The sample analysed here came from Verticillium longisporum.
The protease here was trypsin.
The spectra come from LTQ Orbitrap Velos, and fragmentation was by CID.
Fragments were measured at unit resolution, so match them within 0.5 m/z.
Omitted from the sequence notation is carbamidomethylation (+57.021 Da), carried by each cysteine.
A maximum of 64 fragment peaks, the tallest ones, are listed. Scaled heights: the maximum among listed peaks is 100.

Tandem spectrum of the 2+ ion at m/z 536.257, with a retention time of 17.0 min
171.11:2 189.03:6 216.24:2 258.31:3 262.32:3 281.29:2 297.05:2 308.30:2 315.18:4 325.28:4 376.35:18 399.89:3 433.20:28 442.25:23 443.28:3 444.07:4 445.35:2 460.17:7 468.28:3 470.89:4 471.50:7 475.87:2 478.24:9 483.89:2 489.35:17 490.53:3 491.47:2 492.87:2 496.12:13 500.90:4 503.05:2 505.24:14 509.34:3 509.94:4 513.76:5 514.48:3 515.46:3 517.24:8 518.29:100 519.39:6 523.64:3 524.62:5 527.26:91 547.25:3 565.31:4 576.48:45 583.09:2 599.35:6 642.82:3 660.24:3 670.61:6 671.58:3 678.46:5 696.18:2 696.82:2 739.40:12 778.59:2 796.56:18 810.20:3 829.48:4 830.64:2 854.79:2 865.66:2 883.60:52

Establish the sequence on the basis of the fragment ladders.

The precursor ion (m/z 536.257, charge 2+) has a neutral mass of 1070.499 Da.

For the y series, read from the C-terminus and start from water plus a proton (19.018):
y2 262.32: +243.30 = a gap that fits D + K/Q, or E + N, or G + W, or R + S (order open)
y3 376.35: +114.03 = N
y4 489.35: +113.00 = L/I
y5 576.48: +87.13 = S
y6 739.40: +162.92 = Y
y7 796.56: +57.16 = G
y8 883.60: +87.04 = S
Remaining mass between the last y ion and MH+: 187.91 = a gap that fits G + M, or S + T (order open)

The steps fix [187.91]SGYSLN[243.30], where a mass stands for residues that they leave open. L is written for L/I.

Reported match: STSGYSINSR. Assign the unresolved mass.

187.91 = ST (calculated 188.080)
243.30 = SR (calculated 243.133)
Its calculated mass is 1070.499 Da, and the precursor gives 1070.499.

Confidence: very strong
Marked peaks: b2-H2O = 171.11, b3-H2O = 258.31, y2 = 262.32, b4-H2O = 315.18, y3 = 376.35, y8++ = 442.25, b5-H2O = 478.24, y4 = 489.35, y4 iso1 = 490.53, b5 = 496.12, prec-H2O++ = 527.26, b6-H2O = 565.31, y5 = 576.48, b7-H2O = 678.46, y6 = 739.40, y7 = 796.56, y8 = 883.60